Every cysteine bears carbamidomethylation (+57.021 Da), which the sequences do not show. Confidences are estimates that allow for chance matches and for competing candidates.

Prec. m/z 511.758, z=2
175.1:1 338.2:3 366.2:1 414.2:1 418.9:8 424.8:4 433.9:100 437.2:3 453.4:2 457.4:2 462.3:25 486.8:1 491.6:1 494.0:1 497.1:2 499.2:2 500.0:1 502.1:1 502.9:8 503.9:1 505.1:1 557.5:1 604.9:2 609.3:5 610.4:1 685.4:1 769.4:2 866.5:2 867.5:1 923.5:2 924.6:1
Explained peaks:
| m/z | ion |
|---|---|
| 175.1 | y1 |
| 338.2 | y2 |
| 414.2 | b4 |
| 433.9 | y7^2 |
| 437.2 | y3 |
| 462.3 | y8^2 |
| 502.9 | p-18^2 |
| 609.3 | y5 |
| 610.4 | y5 13C |
| 769.4 | y6 |
| 866.5 | y7 |
| 867.5 | y7 13C |
Peptide call: VGPCTAVYR (0.99)
Chemical formula: C44H71N13O13S; Matched intensity: 81%; Protein: Kazal-like domain-containing protein (CHLRE_14g632450v5, A0A2K3CYT0); Position in protein: 738-746

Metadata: Derived from Chlamydomonas reinhardtii. Native lysis (liquid N2 grinding, freeze-thaw, NP40 buffer, sonication) or CelLytic PN nuclear extraction; SEC (BioSep-SEC-s4000) or mixed-bed ion exchange (PolyWAX-PolyWAX-PolyCAT); trypsin digestion (SP3 or in solution); C18 desalting; 75 min topspeed CID LC-MS/MS on Orbitrap Fusion or Fusion Lumos. The digesting enzyme was trypsin. Low-resolution MS/MS; allow 0.5 m/z on fragment masses.